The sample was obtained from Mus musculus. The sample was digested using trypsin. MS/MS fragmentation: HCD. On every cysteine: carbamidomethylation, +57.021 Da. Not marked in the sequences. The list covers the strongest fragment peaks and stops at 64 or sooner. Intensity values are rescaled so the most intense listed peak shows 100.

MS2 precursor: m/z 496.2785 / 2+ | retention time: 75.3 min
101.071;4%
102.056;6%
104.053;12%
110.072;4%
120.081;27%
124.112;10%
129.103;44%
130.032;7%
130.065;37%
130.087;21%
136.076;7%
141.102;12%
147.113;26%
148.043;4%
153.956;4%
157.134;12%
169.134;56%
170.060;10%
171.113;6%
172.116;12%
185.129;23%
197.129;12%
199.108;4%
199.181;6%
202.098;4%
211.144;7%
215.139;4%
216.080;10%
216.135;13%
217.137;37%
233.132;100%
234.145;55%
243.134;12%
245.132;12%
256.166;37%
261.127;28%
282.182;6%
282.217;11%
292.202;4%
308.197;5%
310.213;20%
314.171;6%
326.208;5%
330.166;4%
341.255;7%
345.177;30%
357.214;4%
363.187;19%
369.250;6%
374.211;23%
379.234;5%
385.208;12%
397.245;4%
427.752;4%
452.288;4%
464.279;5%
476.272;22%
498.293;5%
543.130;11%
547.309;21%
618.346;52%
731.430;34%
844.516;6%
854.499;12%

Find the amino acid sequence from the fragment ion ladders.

Taking the precursor at m/z 496.2785 with its charge of 2+, we get a neutral mass of 990.542 Da.

The y-ion series, read from the C-terminus, with a start of 19.018 (water plus a proton):
y1 147.113: +128.095 = K
y2 234.145: +87.032 = S
y3 363.187: +129.042 = E
y4 476.272: +113.085 = L/I
y5 547.309: +71.037 = A
y6 618.346: +71.037 = A
y7 731.430: +113.084 = L/I
y8 844.516: +113.086 = L/I
Subtract the last y ion from the whole peptide (MH+): 147.03 = M(+15.99)

b series, N-terminal residue first, counted from a proton (1.007):
b2 261.127: +260.120 = maybe L/I + M(+15.99), or P + Y; order not shown
b3 374.211: +113.084 = L/I

Calculated mass 990.542 Da; matched peptide M(ox)LIAALESK. The ladders do not distinguish L from I.

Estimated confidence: 0.99
Explained peaks: 102.056 -> imm E, 104.053 -> imm M, 129.103 -> y1-H2O, 130.087 -> y1-NH3, 147.113 -> y1, 157.134 -> internal IA-CO, 185.129 -> internal IA, 197.129 -> b2-CH4SO, 215.139 -> internal LE-CO, 216.135 -> y2-H2O, 233.132 -> a2, 234.145 -> y2, 243.134 -> internal LE, 256.166 -> internal IAA, 261.127 -> b2, 310.213 -> b3-CH4SO, 314.171 -> internal ALE, 330.166 -> internal LES, 345.177 -> y3-H2O, 357.214 -> y7-H2O++, 363.187 -> y3, 369.250 -> internal LIAA, 374.211 -> b3, 385.208 -> internal AALE, 452.288 -> b5-CH4SO, 464.279 -> p-CH4SO++, 476.272 -> y4, 547.309 -> y5, 618.346 -> y6, 731.430 -> y7, 844.516 -> y8